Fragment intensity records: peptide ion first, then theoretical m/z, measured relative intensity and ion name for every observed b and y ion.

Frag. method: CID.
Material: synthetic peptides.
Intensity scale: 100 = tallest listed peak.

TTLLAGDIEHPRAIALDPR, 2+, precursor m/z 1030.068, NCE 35
316.187 1 b3
387.199 1 y3
429.271 1 b4
500.283 1 y4
500.308 1 b5
526.275 1 b10^2
557.329 1 b6
571.320 1 y5
573.331 1 y10^2
637.852 1 y11^2
652.852 1 b12^2
672.356 1 b7
684.404 1 y6
688.370 1 b13^2
694.394 2 y12^2
744.912 1 b14^2
751.907 1 y13^2
755.441 1 y7
780.418 1 y14^2
780.431 1 b15^2
785.440 1 b8
872.479 1 y16^2
894.486 1 b17^2
911.542 1 y8
914.483 1 b9
979.545 1 y18^2
1008.595 3 y9
1051.542 1 b10
1145.654 2 y10
1148.595 1 b11
1274.696 1 y11
1304.696 1 b12
1375.733 1 b13
1387.781 1 y12
1488.817 1 b14
1502.807 1 y13
1559.829 1 y14
1559.854 1 b15
1630.866 1 y15
1672.938 1 b16
1743.950 1 y16
1787.965 100 b17
1857.034 1 y17
1885.018 1 b18

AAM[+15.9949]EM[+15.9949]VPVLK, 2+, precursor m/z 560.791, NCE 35
260.197 11 y2
278.197 1 y5^2
290.117 5 b3
359.265 5 y3
416.236 1 y7^2
419.159 3 b4
456.318 86 y4
489.754 100 y8^2
525.272 13 y9^2
555.386 11 y5
566.195 1 b5
665.263 53 b6
702.422 16 y6
762.316 2 b7
831.464 33 y7
861.384 15 b8
974.469 66 b9
978.500 3 y8

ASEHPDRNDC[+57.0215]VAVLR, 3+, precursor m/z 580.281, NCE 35
175.119 1 y1
194.139 1 y3^2
213.093 1 b4^2
229.658 1 y4^2
279.192 1 y5^2
288.119 1 b3
288.203 1 y2
319.132 1 b6^2
359.207 1 y6^2
387.271 2 y3
397.183 5 b7^2
425.178 7 b4
454.204 1 b8^2
458.309 8 y4
511.718 8 b9^2
522.231 6 b5
551.793 5 y9^2
557.377 5 y5
591.733 3 b10^2
609.306 3 y10^2
637.258 1 b6
641.267 4 b11^2
657.833 100 y11^2
676.786 4 b12^2
717.408 13 y6
726.320 17 b13^2
726.362 17 y12^2
782.862 2 b14^2
790.884 5 y13^2
793.359 1 b7
832.435 1 y7
834.400 1 y14^2
907.402 1 b8
946.477 1 y8
1022.429 1 b9
1102.579 1 y9
1182.459 1 b10
1281.528 1 b11
1352.565 1 b12
1451.633 1 b13
1451.717 1 y12